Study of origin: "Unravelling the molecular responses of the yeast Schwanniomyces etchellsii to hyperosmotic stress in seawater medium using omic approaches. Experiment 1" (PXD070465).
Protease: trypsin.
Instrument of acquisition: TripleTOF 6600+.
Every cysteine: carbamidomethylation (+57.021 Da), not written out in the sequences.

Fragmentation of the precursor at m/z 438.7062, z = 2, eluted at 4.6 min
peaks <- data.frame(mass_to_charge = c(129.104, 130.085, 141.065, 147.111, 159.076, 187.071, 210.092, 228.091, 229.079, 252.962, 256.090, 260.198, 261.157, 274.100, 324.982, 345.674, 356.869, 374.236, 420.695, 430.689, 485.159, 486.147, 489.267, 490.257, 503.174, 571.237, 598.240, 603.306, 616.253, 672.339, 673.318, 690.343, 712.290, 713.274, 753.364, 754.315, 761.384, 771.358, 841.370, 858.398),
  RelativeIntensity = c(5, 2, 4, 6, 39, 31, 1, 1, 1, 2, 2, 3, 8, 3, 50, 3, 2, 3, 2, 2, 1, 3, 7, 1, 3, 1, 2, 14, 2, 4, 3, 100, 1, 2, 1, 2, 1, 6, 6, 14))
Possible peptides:
- DASNDLNK	99%
Chemical formula: C34H57N11O16; Theoretical neutral mass: 875.3985 Da; Mass error: -0.7 ppm; Backbone bonds with an ion: 7 of 7; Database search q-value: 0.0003; Order not fixed by the main ion series: none
Fragment matches: 147.111: y1+, 261.157: y2+, 374.236: y3+, 489.267: y4+, 603.306: y5+, 690.343: y6+, 345.674: y6++, 761.384: y7+, 187.071: b2+, 274.100: b3+, 503.174: b5+, 616.253: b6+, 129.104: y1-H2O+, 130.085: y1-NH3+, 672.339: y6-H2O+, 673.318: y6-NH3+, 256.090: b3-H2O+, 485.159: b5-H2O+, 486.147: b5-NH3+, 598.240: b6-H2O+, 712.290: b7-H2O+, 713.274: b7-NH3+, 159.076: a2+